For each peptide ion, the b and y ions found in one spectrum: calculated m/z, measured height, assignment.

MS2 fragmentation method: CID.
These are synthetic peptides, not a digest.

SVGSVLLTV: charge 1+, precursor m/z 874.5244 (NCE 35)
picco 331.161 int. 1 [b4]
picco 332.218 int. 1 [y3]
picco 430.230 int. 11 [b5]
picco 445.302 int. 11 [y4]
picco 543.314 int. 39 [b6]
picco 544.370 int. 6 [y5]
picco 631.403 int. 3 [y6]
picco 656.398 int. 100 [b7]
picco 688.424 int. 21 [y7]
picco 757.445 int. 86 [b8]

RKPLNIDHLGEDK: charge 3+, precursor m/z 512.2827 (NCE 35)
picco 147.113 int. 3 [y1]
picco 191.632 int. 1 [b3++]
picco 196.095 int. 1 [y3++]
picco 248.174 int. 2 [b4++]
picco 262.140 int. 26 [y2]
picco 281.148 int. 1 [y5++]
picco 285.203 int. 2 [b2]
picco 349.677 int. 18 [y6++]
picco 361.737 int. 4 [b6++]
picco 382.256 int. 4 [b3]
picco 391.182 int. 3 [y3]
picco 419.251 int. 22 [b7++]
picco 448.204 int. 20 [y4]
picco 463.733 int. 11 [y8++]
picco 487.780 int. 18 [b8++]
picco 495.340 int. 41 [b4]
picco 544.322 int. 38 [b9++]
picco 561.288 int. 14 [y5]
picco 572.833 int. 6 [b10++]
picco 577.296 int. 1 [y10++]
picco 609.383 int. 6 [b5]
picco 625.822 int. 3 [y11++]
picco 637.354 int. 100 [b11++]
picco 694.868 int. 67 [b12++]
picco 698.347 int. 17 [y6]
picco 722.467 int. 4 [b6]
picco 813.374 int. 15 [y7]
picco 837.494 int. 13 [b7]
picco 926.458 int. 4 [y8]
picco 974.553 int. 1 [b8]
picco 1040.501 int. 1 [y9]
picco 1087.637 int. 1 [b9]
picco 1144.659 int. 1 [b10]

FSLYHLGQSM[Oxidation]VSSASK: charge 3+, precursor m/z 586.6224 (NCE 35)
picco 234.145 int. 1 [y2]
picco 235.108 int. 9 [b2]
picco 240.127 int. 1 [y5++]
picco 289.661 int. 1 [y6++]
picco 305.182 int. 1 [y3]
picco 324.661 int. 1 [b5++]
picco 348.192 int. 1 [b3]
picco 363.179 int. 3 [y7++]
picco 381.203 int. 1 [b6++]
picco 392.214 int. 3 [y4]
picco 406.695 int. 7 [y8++]
picco 409.713 int. 1 [b7++]
picco 470.724 int. 2 [y9++]
picco 473.743 int. 4 [b8++]
picco 479.246 int. 21 [y5]
picco 499.235 int. 6 [y10++]
picco 511.255 int. 4 [b4]
picco 517.259 int. 4 [b9++]
picco 555.777 int. 8 [y11++]
picco 578.314 int. 20 [y6]
picco 624.306 int. 14 [y12++]
picco 640.311 int. 6 [b11++]
picco 648.314 int. 3 [b5]
picco 683.827 int. 3 [b12++]
picco 705.838 int. 22 [y13++]
picco 725.350 int. 7 [y7]
picco 727.343 int. 1 [b13++]
picco 761.398 int. 4 [b6]
picco 762.380 int. 100 [y14++]
picco 762.861 int. 100 [b14++]
picco 805.896 int. 48 [y15++]
picco 806.377 int. 48 [b15++]
picco 812.382 int. 11 [y8]
picco 818.420 int. 3 [b7]
picco 940.440 int. 1 [y9]
picco 946.478 int. 6 [b8]
picco 997.462 int. 2 [y10]
picco 1033.510 int. 1 [b9]
picco 1110.546 int. 1 [y11]
picco 1180.546 int. 1 [b10]
picco 1247.605 int. 1 [y12]

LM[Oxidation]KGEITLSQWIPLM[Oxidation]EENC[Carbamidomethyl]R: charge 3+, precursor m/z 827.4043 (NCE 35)
picco 261.127 int. 1 [b2]
picco 335.150 int. 1 [y2]
picco 354.142 int. 1 [y5++]
picco 389.222 int. 1 [b3]
picco 395.212 int. 1 [b7++]
picco 446.243 int. 1 [b4]
picco 449.193 int. 2 [y3]
picco 495.270 int. 1 [b9++]
picco 532.729 int. 31 [y8++]
picco 559.300 int. 2 [b10++]
picco 575.286 int. 2 [b5]
picco 578.235 int. 3 [y4]
picco 589.271 int. 10 [y9++]
picco 652.339 int. 31 [b11++]
picco 682.310 int. 5 [y10++]
picco 688.370 int. 8 [b6]
picco 707.278 int. 5 [y5]
picco 708.881 int. 37 [b12++]
picco 746.340 int. 2 [y11++]
picco 757.408 int. 2 [b13++]
picco 789.417 int. 6 [b7]
picco 789.856 int. 6 [y12++]
picco 813.950 int. 3 [b14++]
picco 854.313 int. 5 [y6]
picco 887.468 int. 2 [b15++]
picco 896.921 int. 3 [y14++]
picco 902.502 int. 5 [b8]
picco 951.989 int. 1 [b16++]
picco 953.464 int. 1 [y15++]
picco 967.397 int. 2 [y7]
picco 989.534 int. 2 [b9]
picco 1016.510 int. 2 [b17++]
picco 1017.985 int. 2 [y16++]
picco 1046.495 int. 2 [y17++]
picco 1064.450 int. 100 [y8]
picco 1073.532 int. 2 [b18++]
picco 1110.543 int. 2 [y18++]
picco 1117.592 int. 4 [b10]
picco 1177.534 int. 8 [y9]
picco 1184.061 int. 1 [y19++]
picco 1303.672 int. 4 [b11]
picco 1363.613 int. 2 [y10]
picco 1416.755 int. 13 [b12]
picco 1491.672 int. 1 [y11]
picco 1578.704 int. 1 [y12]
picco 1626.892 int. 1 [b14]
picco 1792.836 int. 1 [y14]

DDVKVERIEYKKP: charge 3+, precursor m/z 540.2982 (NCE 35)
picco 231.061 int. 1 [b2]
picco 244.166 int. 3 [y2]
picco 268.166 int. 1 [y4++]
picco 279.150 int. 1 [b5++]
picco 330.130 int. 1 [b3]
picco 372.261 int. 1 [y3]
picco 389.229 int. 1 [y6++]
picco 421.722 int. 2 [b7++]
picco 458.225 int. 5 [b4]
picco 467.279 int. 2 [y7++]
picco 478.264 int. 1 [b8++]
picco 531.801 int. 7 [y8++]
picco 535.324 int. 1 [y4]
picco 542.785 int. 1 [b9++]
picco 557.293 int. 2 [b5]
picco 581.335 int. 11 [y9++]
picco 624.317 int. 3 [b10++]
picco 645.382 int. 16 [y10++]
picco 664.366 int. 1 [y5]
picco 686.336 int. 2 [b6]
picco 688.364 int. 47 [b11++]
picco 694.917 int. 5 [y11++]
picco 752.412 int. 100 [b12++]
picco 752.430 int. 100 [y12++]
picco 777.451 int. 1 [y6]
picco 842.437 int. 1 [b7]
picco 933.552 int. 1 [y7]
picco 955.521 int. 1 [b8]
picco 1084.563 int. 3 [b9]
picco 1247.627 int. 2 [b10]
picco 1375.722 int. 1 [b11]

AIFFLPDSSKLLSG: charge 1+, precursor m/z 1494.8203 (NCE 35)
picco 479.265 int. 4 [b4]
picco 517.334 int. 2 [y5]
picco 592.349 int. 7 [b5]
picco 604.366 int. 2 [y6]
picco 689.402 int. 1 [b6]
picco 691.398 int. 7 [y7]
picco 804.429 int. 1 [b7]
picco 806.425 int. 1 [y8]
picco 891.461 int. 4 [b8]
picco 903.478 int. 42 [y9]
picco 978.493 int. 7 [b9]
picco 1016.562 int. 8 [y10]
picco 1106.588 int. 10 [b10]
picco 1163.631 int. 5 [y11]
picco 1219.672 int. 74 [b11]
picco 1310.699 int. 11 [y12]
picco 1332.756 int. 100 [b12]
picco 1419.788 int. 37 [b13]
picco 1423.783 int. 1 [y13]

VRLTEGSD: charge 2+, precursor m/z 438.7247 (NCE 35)
picco 134.045 int. 27 [y1]
picco 221.077 int. 23 [y2]
picco 256.177 int. 25 [b2]
picco 278.098 int. 27 [y3]
picco 300.179 int. 1 [b5++]
picco 328.690 int. 2 [b6++]
picco 369.261 int. 9 [b3]
picco 372.206 int. 38 [b7++]
picco 389.190 int. 9 [y7++]
picco 407.141 int. 24 [y4]
picco 470.309 int. 39 [b4]
picco 508.189 int. 6 [y5]
picco 599.351 int. 68 [b5]
picco 621.273 int. 30 [y6]
picco 656.373 int. 38 [b6]
picco 743.405 int. 100 [b7]
picco 777.374 int. 2 [y7]

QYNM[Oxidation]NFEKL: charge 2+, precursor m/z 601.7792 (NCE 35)
picco 260.197 int. 70 [y2]
picco 292.129 int. 10 [b2]
picco 389.239 int. 46 [y3]
picco 399.197 int. 4 [y6++]
picco 406.172 int. 3 [b3]
picco 456.218 int. 29 [y7++]
picco 536.232 int. 80 [b8++]
picco 536.308 int. 80 [y4]
picco 553.208 int. 9 [b4]
picco 650.351 int. 55 [y5]
picco 667.250 int. 6 [b5]
picco 797.386 int. 100 [y6]
picco 814.319 int. 8 [b6]
picco 911.429 int. 44 [y7]
picco 943.361 int. 40 [b7]
picco 1071.456 int. 2 [b8]
picco 1074.492 int. 3 [y8]

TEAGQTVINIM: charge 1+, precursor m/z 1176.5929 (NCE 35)
picco 487.215 int. 2 [b5]
picco 490.269 int. 1 [y4]
picco 588.262 int. 2 [b6]
picco 589.338 int. 2 [y5]
picco 687.331 int. 8 [b7]
picco 690.385 int. 2 [y6]
picco 800.415 int. 15 [b8]
picco 818.444 int. 1 [y7]
picco 875.466 int. 2 [y8]
picco 914.458 int. 12 [b9]
picco 946.503 int. 5 [y9]
picco 1027.542 int. 100 [b10]
picco 1075.545 int. 2 [y10]

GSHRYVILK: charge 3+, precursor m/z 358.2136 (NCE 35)
picco 145.061 int. 10 [b2]
picco 147.113 int. 22 [y1]
picco 187.144 int. 2 [y3++]
picco 219.614 int. 8 [b4++]
picco 260.197 int. 10 [y2]
picco 282.120 int. 6 [b3]
picco 301.146 int. 16 [b5++]
picco 318.210 int. 5 [y5++]
picco 350.680 int. 56 [b6++]
picco 373.281 int. 22 [y3]
picco 396.261 int. 55 [y6++]
picco 407.222 int. 86 [b7++]
picco 438.221 int. 4 [b4]
picco 463.764 int. 80 [b8++]
picco 464.790 int. 100 [y7++]
picco 472.349 int. 40 [y4]
picco 508.306 int. 8 [y8++]
picco 601.284 int. 3 [b5]
picco 635.413 int. 7 [y5]
picco 700.353 int. 10 [b6]
picco 813.437 int. 9 [b7]

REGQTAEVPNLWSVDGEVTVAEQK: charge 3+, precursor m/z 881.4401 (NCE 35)
picco 275.171 int. 8 [y2]
picco 286.151 int. 1 [b2]
picco 322.162 int. 1 [b6++]
picco 338.187 int. 2 [y6++]
picco 343.172 int. 1 [b3]
picco 404.214 int. 20 [y3]
picco 452.243 int. 2 [y8++]
picco 471.231 int. 3 [b4]
picco 475.251 int. 44 [y4]
picco 538.267 int. 3 [y10++]
picco 541.765 int. 3 [b10++]
picco 572.279 int. 3 [b5]
picco 574.320 int. 23 [y5]
picco 598.307 int. 23 [b11++]
picco 631.317 int. 1 [y12++]
picco 643.316 int. 5 [b6]
picco 675.367 int. 46 [y6]
picco 691.347 int. 27 [b12++]
picco 724.357 int. 8 [y13++]
picco 734.863 int. 20 [b13++]
picco 772.358 int. 16 [b7]
picco 774.436 int. 26 [y7]
picco 780.899 int. 12 [y14++]
picco 784.397 int. 27 [b14++]
picco 841.910 int. 52 [b15++]
picco 870.421 int. 9 [b16++]
picco 871.427 int. 76 [b8]
picco 886.447 int. 1 [y16++]
picco 903.478 int. 8 [y8]
picco 934.942 int. 36 [b17++]
picco 935.981 int. 16 [y17++]
picco 960.500 int. 37 [y9]
picco 968.480 int. 1 [b9]
picco 984.477 int. 64 [b18++]
picco 1000.502 int. 6 [y18++]
picco 1035.000 int. 16 [b19++]
picco 1036.021 int. 1 [y19++]
picco 1075.527 int. 99 [y10]
picco 1082.522 int. 4 [b10]
picco 1084.535 int. 65 [b20++]
picco 1086.545 int. 1 [y20++]
picco 1120.053 int. 100 [b21++]
picco 1150.574 int. 4 [y21++]
picco 1174.595 int. 20 [y11]
picco 1184.574 int. 38 [b22++]
picco 1195.607 int. 11 [b11]
picco 1243.606 int. 6 [y23++]
picco 1248.604 int. 23 [b23++]
picco 1261.627 int. 36 [y12]
picco 1381.686 int. 5 [b12]
picco 1447.706 int. 10 [y13]
picco 1468.718 int. 2 [b13]
picco 1560.790 int. 1 [y14]
picco 1567.786 int. 1 [b14]
picco 1674.833 int. 1 [y15]
picco 1771.886 int. 6 [y16]

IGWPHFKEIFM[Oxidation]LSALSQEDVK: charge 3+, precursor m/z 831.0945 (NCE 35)
picco 246.181 int. 2 [y2]
picco 296.156 int. 2 [b5++]
picco 353.174 int. 3 [y6++]
picco 357.192 int. 6 [b3]
picco 361.208 int. 4 [y3]
picco 409.716 int. 5 [y7++]
picco 445.235 int. 2 [y8++]
picco 454.245 int. 4 [b4]
picco 488.751 int. 6 [y9++]
picco 490.251 int. 8 [y4]
picco 498.259 int. 2 [b8++]
picco 545.293 int. 2 [y10++]
picco 591.304 int. 4 [b5]
picco 618.309 int. 18 [y5]
picco 692.345 int. 7 [y12++]
picco 701.852 int. 18 [b11++]
picco 705.341 int. 46 [y6]
picco 738.372 int. 18 [b6]
picco 758.394 int. 38 [b12++]
picco 801.911 int. 25 [b13++]
picco 813.408 int. 100 [y14++]
picco 818.425 int. 60 [y7]
picco 866.467 int. 6 [b7]
picco 877.456 int. 6 [y15++]
picco 889.463 int. 27 [y8]
picco 937.487 int. 49 [b16++]
picco 976.495 int. 38 [y9]
picco 995.510 int. 2 [b8]
picco 1001.516 int. 14 [b17++]
picco 1019.519 int. 8 [y17++]
picco 1066.038 int. 36 [b18++]
picco 1068.046 int. 23 [y18++]
picco 1089.579 int. 21 [y10]
picco 1108.594 int. 61 [b9]
picco 1173.085 int. 37 [b20++]
picco 1189.596 int. 8 [y20++]
picco 1236.614 int. 5 [y11]
picco 1255.662 int. 5 [b10]
picco 1383.682 int. 2 [y12]
picco 1402.698 int. 4 [b11]
picco 1515.782 int. 4 [b12]
picco 1602.814 int. 1 [b13]

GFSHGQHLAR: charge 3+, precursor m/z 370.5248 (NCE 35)
picco 175.119 int. 9 [y1]
picco 180.124 int. 1 [y3++]
picco 205.097 int. 8 [b2]
picco 215.098 int. 1 [b4++]
picco 246.156 int. 14 [y2]
picco 248.653 int. 8 [y4++]
picco 292.129 int. 22 [b3]
picco 307.638 int. 49 [b6++]
picco 312.682 int. 2 [y5++]
picco 341.193 int. 29 [y6++]
picco 359.240 int. 74 [y3]
picco 376.167 int. 2 [b7++]
picco 409.723 int. 35 [y7++]
picco 429.188 int. 4 [b4]
picco 432.709 int. 12 [b8++]
picco 453.239 int. 100 [y8++]
picco 468.228 int. 7 [b9++]
picco 486.210 int. 2 [b5]
picco 496.299 int. 8 [y4]
picco 614.268 int. 2 [b6]
picco 624.358 int. 2 [y5]
picco 681.379 int. 8 [y6]
picco 751.327 int. 1 [b7]